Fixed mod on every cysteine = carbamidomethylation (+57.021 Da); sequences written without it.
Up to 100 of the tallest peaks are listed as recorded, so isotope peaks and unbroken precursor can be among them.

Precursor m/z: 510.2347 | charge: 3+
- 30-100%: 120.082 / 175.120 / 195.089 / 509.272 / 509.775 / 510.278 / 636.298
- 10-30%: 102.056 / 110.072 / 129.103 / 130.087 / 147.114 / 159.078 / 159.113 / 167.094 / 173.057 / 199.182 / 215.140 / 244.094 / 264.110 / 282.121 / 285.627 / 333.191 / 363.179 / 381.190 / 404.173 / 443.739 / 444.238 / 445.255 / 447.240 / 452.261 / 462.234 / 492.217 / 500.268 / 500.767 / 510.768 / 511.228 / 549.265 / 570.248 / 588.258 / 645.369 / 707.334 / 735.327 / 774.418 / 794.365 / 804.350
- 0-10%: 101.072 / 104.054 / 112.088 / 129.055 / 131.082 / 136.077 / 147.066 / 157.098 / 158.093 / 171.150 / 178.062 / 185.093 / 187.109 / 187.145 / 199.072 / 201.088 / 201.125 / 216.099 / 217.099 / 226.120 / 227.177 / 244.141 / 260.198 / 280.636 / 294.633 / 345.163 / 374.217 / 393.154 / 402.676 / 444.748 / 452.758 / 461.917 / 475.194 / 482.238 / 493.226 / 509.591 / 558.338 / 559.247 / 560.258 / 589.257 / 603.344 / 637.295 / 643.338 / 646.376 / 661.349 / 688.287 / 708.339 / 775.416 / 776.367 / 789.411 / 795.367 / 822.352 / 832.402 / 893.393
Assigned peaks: y1 (175.12) | y3 (333.19) | y4 (462.23) | y5 (549.27) | y6 (636.30) | y7 (707.33) | y8 (794.37) | b2 (244.14) | b3 (404.17) | b5 (588.26) | b5^2+ (294.63) | b6 (735.33) | b7 (822.35) | b8 (893.39) | y1-NH3 (158.09) | y7-H2O^2+ (345.16) | b5-H2O (570.25) | b5-H2O^2+ (285.63) | b7-H2O (804.35) | b7-H2O^2+ (402.68) | immonium E (102.06) | immonium R-NH3 (112.09) | immonium F (120.08) | b5 13C (589.26) | y6 13C (637.30) | y7 13C (708.34) | y8 13C (795.37)
Call: RSCPSFSASSEGTR (0.99)
Modifications: only the fixed ones
Molecular formula: C60H97N21O24S
Calculated mass: 1527.6736 Da
Explained intensity: 30%
Bond coverage: 10 of 13
From protein: Deoxycytidine kinase (DCK, P27707)
Order not shown by the fragments: R1-S2, P4-S5, G12-T13

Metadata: The sample material stems from Homo sapiens. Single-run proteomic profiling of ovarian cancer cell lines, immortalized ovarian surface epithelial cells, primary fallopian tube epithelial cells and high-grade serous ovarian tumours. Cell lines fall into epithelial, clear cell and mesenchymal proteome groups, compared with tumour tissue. The sample: material: cell line; clinical group: cervical cancer; strain: ME180. The digest was prepared with trypsin. Dissociation method: HCD.